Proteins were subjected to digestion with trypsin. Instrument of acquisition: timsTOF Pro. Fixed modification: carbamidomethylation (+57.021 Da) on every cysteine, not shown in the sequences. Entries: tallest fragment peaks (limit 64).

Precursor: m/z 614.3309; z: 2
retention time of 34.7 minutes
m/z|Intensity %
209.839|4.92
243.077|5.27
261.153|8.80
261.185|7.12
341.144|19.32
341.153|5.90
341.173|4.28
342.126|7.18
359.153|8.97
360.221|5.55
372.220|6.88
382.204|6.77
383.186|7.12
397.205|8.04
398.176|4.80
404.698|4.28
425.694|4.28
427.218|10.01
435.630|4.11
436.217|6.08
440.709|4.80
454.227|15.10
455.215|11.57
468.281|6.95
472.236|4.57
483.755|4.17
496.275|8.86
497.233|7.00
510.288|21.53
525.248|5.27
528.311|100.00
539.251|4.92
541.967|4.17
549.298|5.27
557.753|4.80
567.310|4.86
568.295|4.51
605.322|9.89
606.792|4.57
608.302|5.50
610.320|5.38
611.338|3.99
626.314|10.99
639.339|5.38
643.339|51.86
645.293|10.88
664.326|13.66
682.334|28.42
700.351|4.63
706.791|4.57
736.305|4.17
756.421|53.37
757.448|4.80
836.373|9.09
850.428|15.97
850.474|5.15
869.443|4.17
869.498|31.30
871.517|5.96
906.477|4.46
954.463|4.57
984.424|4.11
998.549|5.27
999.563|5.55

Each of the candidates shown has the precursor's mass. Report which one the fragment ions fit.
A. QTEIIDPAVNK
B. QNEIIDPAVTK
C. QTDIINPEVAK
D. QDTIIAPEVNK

Option: A; peptide: QTEIIDPAVNK.

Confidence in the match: strong, 90%
Runners-up: QTEILDPAVNK (very weak, 10%)
Annotated peaks for the first candidate:
- 261.153: y2+
- 341.144: b3-H2O+
- 342.126: b3-NH3+
- 359.153: b3+
- 360.221: y3+
- 382.204: int. PAVN
- 397.205: int. IDPA
- 454.227: b4-H2O+
- 455.215: b4-NH3+
- 472.236: b4+
- 528.311: y5+
- 567.310: b5-H2O+
- 568.295: b5-NH3+
- 605.322: precursor-H2O++
- 626.314: y6-NH3+
- 643.339: y6+
- 682.334: b6-H2O+
- 700.351: b6+
- 756.421: y7+
- 850.428: b8-H2O+
- 869.498: y8+
- 998.549: y9+